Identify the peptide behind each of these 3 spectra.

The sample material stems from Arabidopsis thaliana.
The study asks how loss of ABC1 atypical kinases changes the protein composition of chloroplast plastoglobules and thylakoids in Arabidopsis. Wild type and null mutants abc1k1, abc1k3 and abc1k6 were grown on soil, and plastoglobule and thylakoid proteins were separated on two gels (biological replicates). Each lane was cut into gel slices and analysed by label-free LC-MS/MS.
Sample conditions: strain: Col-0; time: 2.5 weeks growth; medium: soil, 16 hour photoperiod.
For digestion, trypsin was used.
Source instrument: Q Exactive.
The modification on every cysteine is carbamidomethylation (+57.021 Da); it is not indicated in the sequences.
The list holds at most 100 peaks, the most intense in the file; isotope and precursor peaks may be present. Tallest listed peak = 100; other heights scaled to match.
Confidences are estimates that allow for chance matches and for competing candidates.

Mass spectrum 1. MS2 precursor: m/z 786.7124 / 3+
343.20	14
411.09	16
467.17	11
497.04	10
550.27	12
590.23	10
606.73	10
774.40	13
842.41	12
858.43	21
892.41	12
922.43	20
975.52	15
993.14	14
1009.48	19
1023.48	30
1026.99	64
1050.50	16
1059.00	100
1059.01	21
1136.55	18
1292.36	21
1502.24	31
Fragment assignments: y4 at 550.27, y8 at 922.43, y9 at 1023.48, y10 at 1136.55, y16^2+ at 892.41, y19^2+ at 1059.00, b3 at 343.20, y8-CH4SO at 858.43, y19-CH4SO^2+ at 1026.99
Rank 1: IQTMTTSDTKDITGTVDEVM[+15.9949]R (90%)
Mods: oxidation on M20
Molecular formula: C95H164N26O39S2
Calculated monoisotopic mass: 2357.1090 Da
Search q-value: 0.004

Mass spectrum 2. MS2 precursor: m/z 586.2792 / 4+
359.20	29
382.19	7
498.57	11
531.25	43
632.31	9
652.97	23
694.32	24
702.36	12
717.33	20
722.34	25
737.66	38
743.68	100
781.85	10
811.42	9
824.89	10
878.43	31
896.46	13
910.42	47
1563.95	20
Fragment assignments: y3 at 359.20, y5 at 531.25, y6 at 694.32, y13^2+ at 781.85, y16^2+ at 910.42, y17^3+ at 652.97, y20^3+ at 743.68, b15^2+ at 824.89, y16-CH4SO^2+ at 878.43, b8-NH3^2+ at 382.19
Rank 1: IGTNHGSLSDRIM[+15.9949]SYYGDSPR (90%)
Mods: oxidation on M13
Molecular formula: C98H152N30O35S
Calculated monoisotopic mass: 2341.0757 Da
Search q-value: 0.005

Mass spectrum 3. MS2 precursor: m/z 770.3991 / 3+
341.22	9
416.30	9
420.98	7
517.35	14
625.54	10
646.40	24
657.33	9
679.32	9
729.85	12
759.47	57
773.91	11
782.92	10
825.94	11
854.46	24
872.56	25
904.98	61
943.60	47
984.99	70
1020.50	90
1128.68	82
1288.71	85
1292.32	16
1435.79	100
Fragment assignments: y3 at 416.30, y4 at 517.35, y5 at 646.40, y6 at 759.47, y7 at 872.56, y8 at 943.60, y10 at 1128.68, y11 at 1288.71, y12 at 1435.79, y14^2+ at 825.94, y15^2+ at 854.46, y16^2+ at 904.98, y17^2+ at 984.99, y18^2+ at 1020.50, b4 at 341.22, y13-NH3^2+ at 773.91
Rank 1: GLVACTGSQFCGQAIIETKLR (99%)
Mods: only the fixed ones
Molecular formula: C98H165N29O31S2
Calculated monoisotopic mass: 2308.1668 Da
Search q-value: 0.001